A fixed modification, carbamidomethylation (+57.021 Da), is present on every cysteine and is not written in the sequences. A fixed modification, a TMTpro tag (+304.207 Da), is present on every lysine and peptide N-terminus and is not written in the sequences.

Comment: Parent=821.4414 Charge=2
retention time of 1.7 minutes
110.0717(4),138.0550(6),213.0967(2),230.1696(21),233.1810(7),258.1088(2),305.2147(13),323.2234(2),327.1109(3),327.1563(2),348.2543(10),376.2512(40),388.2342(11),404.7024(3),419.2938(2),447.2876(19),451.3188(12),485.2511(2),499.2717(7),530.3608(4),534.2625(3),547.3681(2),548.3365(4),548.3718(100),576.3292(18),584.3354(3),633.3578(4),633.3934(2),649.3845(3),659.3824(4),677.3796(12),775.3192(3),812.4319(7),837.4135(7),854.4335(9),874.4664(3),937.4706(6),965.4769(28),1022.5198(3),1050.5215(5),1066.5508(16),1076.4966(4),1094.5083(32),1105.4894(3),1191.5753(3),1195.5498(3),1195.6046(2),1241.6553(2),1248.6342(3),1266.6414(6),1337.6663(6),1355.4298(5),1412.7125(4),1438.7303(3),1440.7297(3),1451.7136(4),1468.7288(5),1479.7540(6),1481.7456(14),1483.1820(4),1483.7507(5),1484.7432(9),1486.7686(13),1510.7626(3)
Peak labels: [(258.1088, "QE internal"), (305.2147, "whole tag"), (348.2543, "a1"), (376.2512, "b1"), (419.2938, "a2"), (447.2876, "b2"), (451.3188, "y1"), (530.3608, "y2-H2O"), (548.3365, "a3"), (548.3718, "y2"), (576.3292, "b3"), (649.3845, "a4"), (677.3796, "b4"), (812.4319, "parent-H2O(2+)"), (837.4135, "b5"), (937.4706, "a6"), (965.4769, "b6"), (1066.5508, "y6"), (1076.4966, "b7-H2O"), (1094.5083, "b7"), (1191.5753, "b8"), (1195.6046, "y7"), (1248.6342, "y8-H2O"), (1266.6414, "y8")]
Candidates, best first:
1. AAETCQEPK, probability 0.99
Elemental formula: C57[13C]14H118N14[15N]4O23S; Calculated monoisotopic mass: 1640.8689 Da; Precursor mass error: -0.4 ppm; Bond coverage: 8 of 8; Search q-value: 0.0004; Residues the ladder does not order: none

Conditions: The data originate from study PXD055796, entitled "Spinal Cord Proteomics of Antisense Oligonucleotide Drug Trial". Organism(s): Homo sapiens. Protease for the digest: trypsin. Data were collected with HCD fragmentation on Orbitrap Astral.